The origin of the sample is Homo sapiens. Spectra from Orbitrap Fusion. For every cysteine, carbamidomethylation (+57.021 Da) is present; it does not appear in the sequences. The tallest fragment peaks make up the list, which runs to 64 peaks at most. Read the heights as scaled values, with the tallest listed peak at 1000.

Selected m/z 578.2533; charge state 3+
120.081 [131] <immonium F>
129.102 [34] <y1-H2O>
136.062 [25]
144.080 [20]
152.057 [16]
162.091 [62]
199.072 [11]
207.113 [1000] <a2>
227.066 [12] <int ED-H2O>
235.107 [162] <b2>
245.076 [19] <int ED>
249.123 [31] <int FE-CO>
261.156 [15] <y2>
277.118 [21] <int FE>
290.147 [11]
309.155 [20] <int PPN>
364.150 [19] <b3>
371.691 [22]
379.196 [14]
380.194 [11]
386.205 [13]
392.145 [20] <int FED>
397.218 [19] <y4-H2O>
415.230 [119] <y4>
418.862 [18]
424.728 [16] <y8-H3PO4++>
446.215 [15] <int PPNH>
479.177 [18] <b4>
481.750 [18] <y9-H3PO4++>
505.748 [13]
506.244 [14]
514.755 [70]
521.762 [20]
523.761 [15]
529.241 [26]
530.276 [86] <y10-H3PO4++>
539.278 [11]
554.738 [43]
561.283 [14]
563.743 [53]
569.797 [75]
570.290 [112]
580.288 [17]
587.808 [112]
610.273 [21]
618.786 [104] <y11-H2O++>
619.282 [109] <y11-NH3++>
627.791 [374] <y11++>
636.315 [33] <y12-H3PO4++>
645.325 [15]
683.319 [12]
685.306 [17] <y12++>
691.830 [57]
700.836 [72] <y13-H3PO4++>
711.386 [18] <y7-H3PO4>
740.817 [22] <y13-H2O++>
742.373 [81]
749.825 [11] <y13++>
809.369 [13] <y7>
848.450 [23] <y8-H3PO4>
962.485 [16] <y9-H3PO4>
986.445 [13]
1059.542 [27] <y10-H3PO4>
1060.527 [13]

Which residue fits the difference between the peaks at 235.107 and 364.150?
The residue matching the gap of 129.043 is glutamate (E), residue mass 129.043.

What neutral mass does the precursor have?
By the relation M = (m/z − 1.00728) × 3, M is 1731.738 Da.

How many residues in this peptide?
The peptide has 15 residues.

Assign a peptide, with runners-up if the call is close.
SFEDPPNHARS(ph)PGNK (0.99)

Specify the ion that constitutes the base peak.
At m/z 207.113 the ion is a2, which denotes the first 2 residues (SF), charge 1+, minus CO.

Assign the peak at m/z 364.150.
m/z 364.150: b3, the first 3 residues (SFE), charge 1+.

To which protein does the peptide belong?
DNA (cytosine-5)-methyltransferase 1 (DNMT1, P26358), residues 1095 to 1109.